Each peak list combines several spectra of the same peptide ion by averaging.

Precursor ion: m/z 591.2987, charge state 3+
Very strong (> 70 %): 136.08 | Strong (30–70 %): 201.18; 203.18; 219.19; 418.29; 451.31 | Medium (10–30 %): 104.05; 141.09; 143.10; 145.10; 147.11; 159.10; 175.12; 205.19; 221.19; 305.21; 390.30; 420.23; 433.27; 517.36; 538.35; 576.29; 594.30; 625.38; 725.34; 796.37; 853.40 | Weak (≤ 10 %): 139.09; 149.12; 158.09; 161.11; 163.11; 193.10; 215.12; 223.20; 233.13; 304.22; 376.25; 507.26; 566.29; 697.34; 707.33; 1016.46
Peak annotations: y1 +K(+304.21) = 451.31, y2 +S = 538.35, y3 +S = 625.38, b1 +(+304.21)-D = 420.23, b2 +S = 507.26, b3 +S = 594.30, b4 +M = 725.34, b5 +A = 796.37, b6 +G = 853.40, b7 +Y = 1016.46, b3-H2O = 576.29, b4-H2O = 707.33, a3 = 566.29, a4 = 697.34, Imm-M = 104.05, Imm-Y = 136.08, cleaved tag = 305.21
Candidate sequences: {"(+304.21)-DSSMAGYMSSK(+304.21)": "confident, 99%"}
Mods: an iTRAQ 8-plex tag on the N-terminus and an iTRAQ 8-plex tag on K11; Chemical formula: C60[13C]14H122N18[15N]2O25S2; Calculated monoisotopic mass: 1770.8742 Da; Bond coverage: 10 of 10; Species: Arabidopsis thaliana; Stretches of unproven order: none

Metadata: The sample was prepared from Arabidopsis thaliana. Dissociation method: HCD.